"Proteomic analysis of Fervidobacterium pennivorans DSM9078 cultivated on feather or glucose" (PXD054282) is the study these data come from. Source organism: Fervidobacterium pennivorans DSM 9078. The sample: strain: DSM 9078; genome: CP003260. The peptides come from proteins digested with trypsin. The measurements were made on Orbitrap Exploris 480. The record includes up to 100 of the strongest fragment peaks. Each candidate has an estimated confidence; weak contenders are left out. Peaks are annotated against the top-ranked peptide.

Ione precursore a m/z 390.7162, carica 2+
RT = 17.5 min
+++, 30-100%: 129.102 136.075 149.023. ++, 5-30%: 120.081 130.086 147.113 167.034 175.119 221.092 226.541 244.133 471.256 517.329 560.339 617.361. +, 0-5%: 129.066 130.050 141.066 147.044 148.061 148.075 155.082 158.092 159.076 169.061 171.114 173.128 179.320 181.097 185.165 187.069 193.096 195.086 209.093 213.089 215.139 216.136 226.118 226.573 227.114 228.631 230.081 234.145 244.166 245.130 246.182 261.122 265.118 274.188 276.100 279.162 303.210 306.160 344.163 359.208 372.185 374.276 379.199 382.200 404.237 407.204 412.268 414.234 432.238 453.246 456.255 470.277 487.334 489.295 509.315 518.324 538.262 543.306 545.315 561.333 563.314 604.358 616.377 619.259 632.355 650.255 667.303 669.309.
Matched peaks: 147.113: y1 +K, 246.182: y2 +V, 374.276: y3 +K, 560.339: y5 +AD, 617.361: y6 +G, 221.092: b2 +YG, 129.102: y1-H2O, 130.086: y1-NH3, 193.096: a2, 382.200: parent-NH3 2+, 372.185: internal GADK, 414.234: internal ADKV, 136.075: imm. Y
Rank 1: YGADKVK
Conf.: 0.98
PTMs: none; Chemical formula: C35H57N9O11; Explained intensity: 41%; Bonds covered: 5 of 6; From protein: Threonine--tRNA ligase (thrS, H9UC13); Location: 88-94; Cleavage: one end was not made by the enzyme; Residues whose order the peaks leave open: A3-D4